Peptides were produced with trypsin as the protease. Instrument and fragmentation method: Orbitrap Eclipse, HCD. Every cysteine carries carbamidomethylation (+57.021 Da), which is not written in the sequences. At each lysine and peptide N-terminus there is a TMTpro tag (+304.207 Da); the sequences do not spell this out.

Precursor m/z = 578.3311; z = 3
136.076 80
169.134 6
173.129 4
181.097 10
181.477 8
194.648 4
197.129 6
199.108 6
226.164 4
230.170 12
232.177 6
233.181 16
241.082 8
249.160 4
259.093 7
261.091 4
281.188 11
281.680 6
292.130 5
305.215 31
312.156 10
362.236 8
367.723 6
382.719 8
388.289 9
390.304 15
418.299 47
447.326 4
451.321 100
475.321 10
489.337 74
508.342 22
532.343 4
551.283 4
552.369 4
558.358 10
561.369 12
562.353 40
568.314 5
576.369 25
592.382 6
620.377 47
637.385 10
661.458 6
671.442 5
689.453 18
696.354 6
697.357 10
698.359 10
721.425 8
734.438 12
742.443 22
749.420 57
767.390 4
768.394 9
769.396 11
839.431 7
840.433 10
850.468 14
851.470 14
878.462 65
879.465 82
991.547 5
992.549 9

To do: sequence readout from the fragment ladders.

The uncharged mass of the precursor at m/z 578.3311 (3+) is 1731.971 Da.

Here is the b series, read from the N-terminus and starting from a proton (1.007):
b1 418.299: +417.292 = L/I with the terminal +304.21
b2 489.337: +71.038 = A
b3 620.377: +131.040 = M
b4 749.420: +129.043 = E
b5 878.462: +129.042 = E
b6 991.547: +113.085 = L/I
MH+ less water exceeds the last b ion by 723.42, corresponding to a gap of unknown composition

These steps get as far as LAMEEL(723.42 Da), leaving the gaps open. I and L are not distinguished.

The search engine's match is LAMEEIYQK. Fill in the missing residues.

YQK(tmtpro) accounts for the 723.42 gap (calc. 723.424).
The whole peptide comes to 1731.973 Da, against 1731.971 measured.

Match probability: 0.99
Matched peaks:
mz,ion
136.076,imm. Y
226.164,y_1^2
241.082,EE-H2O internal
259.093,EE internal
261.091,ME internal
281.680,y_2-NH3^2
292.130,YQ internal
305.215,tag ion
390.304,a_1
418.299,b_1
451.321,y_1
489.337,b_2
561.369,y_2-H2O
562.353,y_2-NH3
592.382,a_3
620.377,b_3
721.425,a_4
742.443,y_3
749.420,b_4
850.468,a_5
851.470,a_5 isotope
878.462,b_5
991.547,b_6